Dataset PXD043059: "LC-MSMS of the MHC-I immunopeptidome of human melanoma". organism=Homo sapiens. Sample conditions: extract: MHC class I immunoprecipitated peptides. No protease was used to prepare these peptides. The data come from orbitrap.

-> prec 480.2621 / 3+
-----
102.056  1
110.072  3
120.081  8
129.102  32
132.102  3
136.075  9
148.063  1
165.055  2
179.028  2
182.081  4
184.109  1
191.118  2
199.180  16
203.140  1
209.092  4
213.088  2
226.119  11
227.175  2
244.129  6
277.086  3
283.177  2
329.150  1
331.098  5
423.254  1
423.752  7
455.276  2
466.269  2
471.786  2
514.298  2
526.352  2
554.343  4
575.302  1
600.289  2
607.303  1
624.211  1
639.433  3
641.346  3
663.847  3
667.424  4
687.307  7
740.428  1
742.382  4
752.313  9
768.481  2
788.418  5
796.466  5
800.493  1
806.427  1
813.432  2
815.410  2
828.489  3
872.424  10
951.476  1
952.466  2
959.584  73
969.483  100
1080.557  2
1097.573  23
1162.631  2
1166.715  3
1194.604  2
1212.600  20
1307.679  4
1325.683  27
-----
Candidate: LLDKPGKSRDFY, secure, 99%
Mods: none
Chemical formula: C66H103N17O19
Intensity explained: 51%
Cleavages seen: 9 of 11
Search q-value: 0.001
Protein: Protein farnesyltransferase subunit beta (FNTB, P49356)
Observed mass: 1437.764 Da
Order taken from the database: S8-D10
Ion assignments: 969.48 = y(8); 1325.68 = y(11); 1097.57 = y(9); 1212.60 = y(10); 199.18 = a(2); 872.42 = y(7); 136.08 = Y immonium; 120.08 = F immonium; 687.31 = y(5); 244.13 = int DK; 182.08 = y(1); 1307.68 = y(11)-H2O; 815.41 = y(6); 227.18 = b(2); 283.18 = int KPG; 951.48 = y(8)-H2O; 329.15 = y(2)